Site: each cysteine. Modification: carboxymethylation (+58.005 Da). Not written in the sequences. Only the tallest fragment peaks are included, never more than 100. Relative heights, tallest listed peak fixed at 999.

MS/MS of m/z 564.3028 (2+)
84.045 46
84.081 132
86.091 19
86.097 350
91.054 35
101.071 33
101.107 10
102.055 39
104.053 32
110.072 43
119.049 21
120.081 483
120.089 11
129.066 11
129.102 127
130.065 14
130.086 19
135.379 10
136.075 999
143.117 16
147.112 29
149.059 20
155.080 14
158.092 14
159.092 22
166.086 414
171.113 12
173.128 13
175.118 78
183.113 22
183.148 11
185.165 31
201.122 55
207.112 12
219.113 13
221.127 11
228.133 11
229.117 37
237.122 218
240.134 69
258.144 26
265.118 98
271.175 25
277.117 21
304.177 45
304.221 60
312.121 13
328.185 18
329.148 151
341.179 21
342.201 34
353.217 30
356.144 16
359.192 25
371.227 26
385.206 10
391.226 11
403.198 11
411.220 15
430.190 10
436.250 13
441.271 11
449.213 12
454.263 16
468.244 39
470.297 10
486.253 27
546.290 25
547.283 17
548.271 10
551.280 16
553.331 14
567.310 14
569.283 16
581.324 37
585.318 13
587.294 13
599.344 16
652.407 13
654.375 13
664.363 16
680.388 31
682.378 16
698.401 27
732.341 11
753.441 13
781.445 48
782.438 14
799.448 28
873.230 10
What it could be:
- EKIDLVTYF 0.99
PTMs: none
Molecular formula: C54H82N10O16
Theoretical neutral mass: 1126.5910 Da
Intensity explained: 75%
Bond coverage: 7 of 8
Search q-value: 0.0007
Protein: 2',3'-cyclic-nucleotide 3'-phosphodiesterase (CNP, A0A8I3X301)
Location: 316-324
Order not fixed by the main ion series: E1-K2
Peaks accounted for: 84.045 (imm. E-H2O) | 84.081 (imm. K-NH3) | 86.097 (imm. L/I) | 101.107 (imm. K) | 102.055 (a(1)) | 120.081 (imm. F) | 136.075 (imm. Y) | 166.086 (y(1)) | 173.128 (int. VT-CO) | 183.113 (int. VT-H2O) | 201.122 (int. VT) | 229.117 (int. ID) | 237.122 (int. TY-CO) | 240.134 (b(2)-H2O) | 258.144 (b(2)) | 265.118 (int. TY) | 328.185 (int. DLV) | 329.148 (y(2)) | 342.201 (int. IDL) | 353.217 (b(3)-H2O) | 371.227 (b(3)) | 391.226 (b(7)-H2O(2+)) | 430.190 (y(3)) | 441.271 (int. IDLV) | 468.244 (b(4)-H2O) | 470.297 (int. KIDL) | 486.253 (b(4)) | 581.324 (b(5)-H2O) | 599.344 (b(5)) | 680.388 (b(6)-H2O) | 698.401 (b(6)) | 781.445 (b(7)-H2O) | 799.448 (b(7))

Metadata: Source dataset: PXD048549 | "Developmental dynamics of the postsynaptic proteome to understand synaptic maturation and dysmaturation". Species in the dataset: Callithrix jacchus and Mus musculus. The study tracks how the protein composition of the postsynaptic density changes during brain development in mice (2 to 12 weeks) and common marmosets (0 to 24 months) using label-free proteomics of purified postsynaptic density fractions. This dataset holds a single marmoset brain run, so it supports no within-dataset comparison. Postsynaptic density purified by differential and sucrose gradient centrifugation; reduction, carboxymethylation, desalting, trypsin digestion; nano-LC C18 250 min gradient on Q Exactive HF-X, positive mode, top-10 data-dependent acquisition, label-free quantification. The sample: health: normal; time: adult; extract: postsynaptic density fraction. Digestion was done with trypsin. Instrument used: Q Exactive HF-X. Fragmentation used: HCD.